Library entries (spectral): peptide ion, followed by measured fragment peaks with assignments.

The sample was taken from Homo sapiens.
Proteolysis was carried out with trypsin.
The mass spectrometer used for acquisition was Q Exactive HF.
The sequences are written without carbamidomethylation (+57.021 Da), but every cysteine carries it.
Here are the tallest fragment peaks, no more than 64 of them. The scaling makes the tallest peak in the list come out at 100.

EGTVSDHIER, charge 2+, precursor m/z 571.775
(756.364,100) y6
(554.304,70) y4
(110.072,48) imm. H
(175.119,48) y1
(358.253,34)
(669.333,27) y5
(855.437,26) y7
(270.109,26) b3-H2O
(323.171,25)
(429.691,24)
(129.103,24)
(277.658,23)
(721.311,23)
(592.269,20)
(173.128,20) TV-CO internal
(562.772,19) precursor-H2O²⁺
(169.061,18) b2-H2O
(304.161,18) y2
(288.118,17) b3
(858.368,16)
(417.246,16) y3
(378.685,16) y6²⁺
(341.184,15)
(357.249,13)
(147.113,13)
(252.098,8)
(477.241,8)
(428.220,7) y7²⁺
(738.351,7) y6-H2O
(187.072,7) b2
(306.022,6)
(553.762,6)
(158.093,6) y1-NH3
(224.102,6)
(242.112,5)
(155.117,5)
(322.112,4)
(102.056,4) a1
(335.166,4) y5²⁺
(141.066,4)
(159.077,4) a2
(369.685,4)
(101.071,4)
(369.177,4) b4-H2O
(209.306,4)
(644.229,4)
(113.073,4)
(214.120,3)
(201.123,3) TV internal
(255.722,3)
(120.081,3)
(160.211,3)
Reliability: 99%